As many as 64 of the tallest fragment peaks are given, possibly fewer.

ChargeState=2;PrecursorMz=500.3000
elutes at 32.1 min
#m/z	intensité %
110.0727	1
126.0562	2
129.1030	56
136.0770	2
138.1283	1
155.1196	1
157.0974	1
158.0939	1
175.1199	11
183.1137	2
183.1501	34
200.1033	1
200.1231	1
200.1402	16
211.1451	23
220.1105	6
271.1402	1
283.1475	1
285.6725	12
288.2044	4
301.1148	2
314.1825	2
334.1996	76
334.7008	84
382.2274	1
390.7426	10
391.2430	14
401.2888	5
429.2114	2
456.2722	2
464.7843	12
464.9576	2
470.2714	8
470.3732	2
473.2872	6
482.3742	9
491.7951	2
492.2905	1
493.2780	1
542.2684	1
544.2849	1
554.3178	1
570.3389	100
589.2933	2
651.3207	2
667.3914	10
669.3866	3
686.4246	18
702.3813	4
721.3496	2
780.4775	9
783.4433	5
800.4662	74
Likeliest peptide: AKNN(+0.98)AVLLR
Conf.: 90%
Next best: nothing close
Backbone bonds with an ion: 7 of 8 | Protein: Enoyl-CoA delta isomerase 2 (ECI2, O75521) | Precursor neutral mass: 998.585 Da | Stretches of unproven order: A5-V6
Interpreted peaks:
800.4662,y7
686.4246,y6
200.1402,b2
464.7843,y8++
175.1199,y1
783.4433,y7-NH3
401.2888,y3
288.2044,y2
456.2722,y8-NH3++
301.1148,int NN(+0.98)A
183.1137,b2-NH3
314.1825,b3
491.7951,parent-NH3++
429.2114,b4
158.0939,y1-NH3

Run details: Sample: Homo sapiens. The digestion used trypsin. Peptide fragmentation: HCD.